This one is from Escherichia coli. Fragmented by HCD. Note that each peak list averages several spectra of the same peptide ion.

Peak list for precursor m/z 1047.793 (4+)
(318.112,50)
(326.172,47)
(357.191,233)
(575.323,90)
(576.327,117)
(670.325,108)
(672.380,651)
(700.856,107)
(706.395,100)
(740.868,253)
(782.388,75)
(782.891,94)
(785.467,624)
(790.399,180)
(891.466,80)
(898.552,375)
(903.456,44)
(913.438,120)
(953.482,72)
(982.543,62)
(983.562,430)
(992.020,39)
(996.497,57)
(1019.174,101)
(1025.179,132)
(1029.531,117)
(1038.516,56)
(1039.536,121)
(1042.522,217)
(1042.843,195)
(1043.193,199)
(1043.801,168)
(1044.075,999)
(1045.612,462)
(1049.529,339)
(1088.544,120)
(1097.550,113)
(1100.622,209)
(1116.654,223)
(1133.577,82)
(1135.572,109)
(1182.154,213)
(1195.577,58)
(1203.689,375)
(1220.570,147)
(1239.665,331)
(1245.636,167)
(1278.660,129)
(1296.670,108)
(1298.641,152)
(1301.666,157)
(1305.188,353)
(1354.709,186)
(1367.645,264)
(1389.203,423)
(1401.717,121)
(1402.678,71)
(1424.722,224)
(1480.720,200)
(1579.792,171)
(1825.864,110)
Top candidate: VWAVGADRDYSFLVMDYLPPRPLDAHSAFILGQQIAR
ID confidence: 0.99
Lower-ranked matches: nothing close
Mods: none; From protein: Probable ketoamine kinase YniA (yniA, P77739); Position in protein: 76-112; Species: Escherichia coli; Residues the ladder does not order: V1-W2, V4-S11, P19-D24, G32-R37
Annotation: PLD internal = 326.172; b3+ = 357.191; y6+ = 672.380; y13++ = 706.395; b13++ = 740.868; y7+ = 785.467; b14++ = 790.399; y8+ = 898.552; b16++ = 913.438; b18-H2O++ = 1042.522; y19++ = 1044.075; y9+ = 1045.612; b29+++ = 1097.550; y20++ = 1100.622; y10+ = 1116.654; y21++ = 1182.154; y11+ = 1203.689; b11+ = 1220.570; y22++ = 1239.665; y23-NH3++ = 1296.670; y35+++ = 1301.666; y23++ = 1305.188; y24++ = 1354.709; b12+ = 1367.645; b24++ = 1389.203; b25++ = 1424.722; b13+ = 1480.720; b14+ = 1579.792; b16+ = 1825.864